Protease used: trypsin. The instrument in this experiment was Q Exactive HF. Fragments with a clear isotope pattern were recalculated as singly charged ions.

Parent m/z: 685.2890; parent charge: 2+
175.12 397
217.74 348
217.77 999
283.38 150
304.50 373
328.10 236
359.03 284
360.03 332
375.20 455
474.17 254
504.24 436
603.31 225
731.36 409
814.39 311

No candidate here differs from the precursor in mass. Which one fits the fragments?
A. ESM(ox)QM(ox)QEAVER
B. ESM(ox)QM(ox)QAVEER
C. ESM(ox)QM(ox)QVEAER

C
Matched b and y ions: 3 for A, 3 for B and 5 for C.

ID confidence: almost certain, 99%
Fragment ions: y3 at 375.20 | y4 at 504.24 | y6 at 731.36 | y1 at 175.12 | b4-H2O at 474.17 | y5 at 603.31